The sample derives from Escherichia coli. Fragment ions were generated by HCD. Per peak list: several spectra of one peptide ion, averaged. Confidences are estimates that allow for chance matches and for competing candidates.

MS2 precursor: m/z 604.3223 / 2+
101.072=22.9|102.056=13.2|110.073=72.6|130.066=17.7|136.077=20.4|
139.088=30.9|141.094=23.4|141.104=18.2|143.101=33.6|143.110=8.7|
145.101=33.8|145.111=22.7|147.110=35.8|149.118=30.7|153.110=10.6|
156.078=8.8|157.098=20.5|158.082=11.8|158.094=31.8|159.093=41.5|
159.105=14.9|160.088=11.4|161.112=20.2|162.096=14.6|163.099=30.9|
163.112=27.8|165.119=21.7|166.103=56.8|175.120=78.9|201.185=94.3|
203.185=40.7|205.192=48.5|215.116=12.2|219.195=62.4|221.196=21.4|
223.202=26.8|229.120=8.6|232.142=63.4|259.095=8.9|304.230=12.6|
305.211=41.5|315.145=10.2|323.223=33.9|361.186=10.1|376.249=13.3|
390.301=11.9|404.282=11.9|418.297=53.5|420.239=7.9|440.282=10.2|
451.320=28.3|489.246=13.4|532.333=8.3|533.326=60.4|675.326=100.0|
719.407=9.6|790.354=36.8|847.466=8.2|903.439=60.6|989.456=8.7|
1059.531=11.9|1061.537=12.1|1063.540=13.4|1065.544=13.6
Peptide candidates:
- (itraq8)-IDWQEGR, secure, 99%
PTMs: an iTRAQ 8-plex tag on the N-terminus | Molecular formula: C46[13C]7H82N15[15N]O16 | Calculated mass: 1206.6300 Da | Share of listed intensity explained: 34% | Protein: Acetyl-coenzyme A synthetase (acs, P27550) | Order not fixed by the main ion series: none
Explained peaks: y1 +R at 175.12 | y2 +G at 232.14 | y3 +E at 361.19 | y4 +Q at 489.25 | y5 +W at 675.33 | y6 +D at 790.35 | b1 +(itraq8)-I at 418.30 | b2 +D at 533.33 | b3 +W at 719.41 | b4 +Q at 847.47 | y1-17 at 158.09 | y2-17 at 215.12 | a1 at 390.30 | imm(Q) at 101.07 | imm(E) at 102.06 | imm(W) at 159.09 | tag ion at 305.21